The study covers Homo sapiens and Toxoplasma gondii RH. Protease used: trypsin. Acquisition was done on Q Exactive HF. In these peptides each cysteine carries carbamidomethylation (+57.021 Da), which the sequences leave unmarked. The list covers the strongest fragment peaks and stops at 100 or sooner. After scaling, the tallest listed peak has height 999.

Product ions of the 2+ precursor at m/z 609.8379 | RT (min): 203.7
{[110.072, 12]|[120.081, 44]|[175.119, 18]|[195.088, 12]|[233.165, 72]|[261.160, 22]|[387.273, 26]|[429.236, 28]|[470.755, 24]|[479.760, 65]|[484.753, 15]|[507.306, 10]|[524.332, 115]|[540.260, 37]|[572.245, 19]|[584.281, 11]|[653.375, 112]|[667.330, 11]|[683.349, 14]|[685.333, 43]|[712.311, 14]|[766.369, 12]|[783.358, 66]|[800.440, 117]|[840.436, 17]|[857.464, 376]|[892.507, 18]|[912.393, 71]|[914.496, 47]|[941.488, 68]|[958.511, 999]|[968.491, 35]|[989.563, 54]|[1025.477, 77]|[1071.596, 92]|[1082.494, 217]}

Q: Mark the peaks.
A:
y1: 175.119
y3: 387.273
y4: 524.332
y5: 653.375
y6: 800.440
y7: 857.464
y7++: 429.236
y8: 958.511
y8++: 479.760
y9: 1071.596
b2: 261.160
y4-NH3: 507.306
y7-NH3: 840.436
y8-NH3: 941.488
y8-H2O++: 470.755
a2: 233.165
imm H: 110.072
imm F: 120.081

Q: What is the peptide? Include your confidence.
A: FLTGFEHLVR (confidence 99%)

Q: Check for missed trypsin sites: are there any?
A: No.